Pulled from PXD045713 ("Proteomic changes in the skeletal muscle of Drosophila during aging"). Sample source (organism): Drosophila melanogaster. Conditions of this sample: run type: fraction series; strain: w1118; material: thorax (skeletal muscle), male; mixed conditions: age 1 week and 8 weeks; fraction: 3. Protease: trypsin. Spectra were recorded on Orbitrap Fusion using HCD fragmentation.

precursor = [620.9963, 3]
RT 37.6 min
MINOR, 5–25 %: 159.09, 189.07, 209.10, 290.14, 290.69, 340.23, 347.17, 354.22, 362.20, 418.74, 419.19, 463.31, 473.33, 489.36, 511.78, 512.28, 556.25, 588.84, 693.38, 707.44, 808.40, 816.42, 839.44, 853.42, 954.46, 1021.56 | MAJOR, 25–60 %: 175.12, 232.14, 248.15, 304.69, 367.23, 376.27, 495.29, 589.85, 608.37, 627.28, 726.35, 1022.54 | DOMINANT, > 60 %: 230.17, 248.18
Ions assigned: y(1) +R at 175.12, y(2) +D at 290.14, y(3) +E at 419.19, y(4) +H at 556.25, y(5) +A at 627.28, y(6) +V at 726.35, y(7) +I at 839.44, y(8) +D at 954.46, b(1) +[+229.1629]-H at 367.23, b(2) +Q at 495.29, b(2)++ at 248.15, b(3) +L at 608.37, b(3)++ at 304.69, b(4) +V at 707.44, b(4)++ at 354.22, b(5)++ +E at 418.74, b(7) +AD at 1022.54, b(7)++ at 511.78, int AH at 209.10, whole tag at 230.17, b(7)++ iso1 at 512.28
Suggested sequence: [+229.1629]-HQLVEADIVAHEDR
Conf.: 0.99
PTMs: a TMT 6/10/11-plex tag on the N-terminus
Chemical formula: C77[13C]4H130N23[15N]O26
Theoretical neutral mass: 1859.9693 Da
Precursor error: -1.2 ppm
Matched intensity: 57%
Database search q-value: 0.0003
Taxon: Drosophila melanogaster
Measured neutral mass: 1859.967 Da
Residues the ladder does not order: none